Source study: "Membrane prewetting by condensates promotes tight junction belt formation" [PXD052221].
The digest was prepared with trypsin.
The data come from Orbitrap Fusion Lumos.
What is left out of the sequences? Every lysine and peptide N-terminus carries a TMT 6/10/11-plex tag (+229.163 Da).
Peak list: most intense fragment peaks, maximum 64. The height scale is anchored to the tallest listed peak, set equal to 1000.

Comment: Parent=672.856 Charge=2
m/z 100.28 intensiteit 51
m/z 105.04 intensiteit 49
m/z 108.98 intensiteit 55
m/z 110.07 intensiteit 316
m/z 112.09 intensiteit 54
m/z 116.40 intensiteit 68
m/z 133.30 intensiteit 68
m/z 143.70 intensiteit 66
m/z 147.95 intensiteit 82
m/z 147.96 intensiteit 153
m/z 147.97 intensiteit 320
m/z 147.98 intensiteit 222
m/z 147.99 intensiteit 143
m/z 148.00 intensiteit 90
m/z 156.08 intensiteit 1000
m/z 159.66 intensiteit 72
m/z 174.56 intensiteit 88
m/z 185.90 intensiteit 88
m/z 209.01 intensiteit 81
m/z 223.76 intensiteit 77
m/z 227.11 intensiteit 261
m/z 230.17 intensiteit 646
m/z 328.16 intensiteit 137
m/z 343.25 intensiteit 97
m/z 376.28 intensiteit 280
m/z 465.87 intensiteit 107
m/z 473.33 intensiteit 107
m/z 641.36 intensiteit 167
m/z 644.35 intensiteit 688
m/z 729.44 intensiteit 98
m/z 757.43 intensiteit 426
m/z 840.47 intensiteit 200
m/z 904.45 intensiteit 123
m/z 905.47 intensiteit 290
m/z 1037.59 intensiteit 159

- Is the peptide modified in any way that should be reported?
  Modified: yes (oxidation on M6).

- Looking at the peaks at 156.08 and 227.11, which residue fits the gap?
  They sit 71.03 apart, and that matches alanine (A) (residue mass 71.04).

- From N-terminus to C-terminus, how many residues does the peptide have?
  The peptide is 10 residues long.

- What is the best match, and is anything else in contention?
    IGEDIM[Oxidation]ITAH: 99%

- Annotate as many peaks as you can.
  110.07 = immonium H, 156.08 = y1, 227.11 = y2, 230.17 = intact tag, 328.16 = y3, 343.25 = b1, 644.35 = b4, 757.43 = b5, 840.47 = b6-CH4SO, 904.45 = b6

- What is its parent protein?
  Acyl-coenzyme A thioesterase 13 (ACOT13, A0A8C0NJF4), residues 96 to 105.

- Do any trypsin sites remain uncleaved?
  Zero.